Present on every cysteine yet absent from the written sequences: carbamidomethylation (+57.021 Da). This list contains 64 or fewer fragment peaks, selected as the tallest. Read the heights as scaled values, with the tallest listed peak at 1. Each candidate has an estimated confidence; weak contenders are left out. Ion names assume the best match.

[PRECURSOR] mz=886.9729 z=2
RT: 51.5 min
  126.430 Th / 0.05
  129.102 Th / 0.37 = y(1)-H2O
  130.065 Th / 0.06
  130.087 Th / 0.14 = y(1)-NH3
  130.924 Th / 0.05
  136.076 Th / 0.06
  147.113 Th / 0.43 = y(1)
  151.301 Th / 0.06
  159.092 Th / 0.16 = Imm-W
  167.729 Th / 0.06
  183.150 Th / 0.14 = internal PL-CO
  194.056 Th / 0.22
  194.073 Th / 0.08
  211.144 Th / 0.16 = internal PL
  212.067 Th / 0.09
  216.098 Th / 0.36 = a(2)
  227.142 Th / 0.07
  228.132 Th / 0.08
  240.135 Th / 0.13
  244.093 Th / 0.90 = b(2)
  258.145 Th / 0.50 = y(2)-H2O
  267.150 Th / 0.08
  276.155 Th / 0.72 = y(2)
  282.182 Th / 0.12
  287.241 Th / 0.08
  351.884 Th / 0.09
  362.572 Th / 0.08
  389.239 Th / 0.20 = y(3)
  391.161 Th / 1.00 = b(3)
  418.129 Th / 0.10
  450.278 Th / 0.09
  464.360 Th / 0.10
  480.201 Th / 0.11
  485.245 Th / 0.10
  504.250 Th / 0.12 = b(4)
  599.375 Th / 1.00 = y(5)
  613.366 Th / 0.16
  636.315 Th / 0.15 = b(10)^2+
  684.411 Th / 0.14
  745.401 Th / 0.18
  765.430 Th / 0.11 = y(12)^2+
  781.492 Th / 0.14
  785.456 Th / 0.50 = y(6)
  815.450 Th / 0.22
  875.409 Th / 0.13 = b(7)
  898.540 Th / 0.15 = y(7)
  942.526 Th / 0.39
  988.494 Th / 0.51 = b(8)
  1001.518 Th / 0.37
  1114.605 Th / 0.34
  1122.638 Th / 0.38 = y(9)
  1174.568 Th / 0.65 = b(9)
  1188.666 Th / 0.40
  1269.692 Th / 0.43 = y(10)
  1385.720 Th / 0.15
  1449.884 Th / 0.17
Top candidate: NEFLFSHLWPLIEK, probability 99%
Bond coverage: 11 of 13
Protein match: Isoamyl acetate-hydrolyzing esterase 1 homolog (IAH1, Q2TAA2)
Position in protein: 205-218
Species: Homo sapiens
Measured neutral mass: 1771.931 Da

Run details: Sample species: Homo sapiens. Sample details: run type: fraction series; strain: Hep3B; material: cells; health: hepatocellular carcinoma; method: Q Exactive, data-dependent LC-MS/MS; fraction: fraction 18. Fragmentation type: HCD.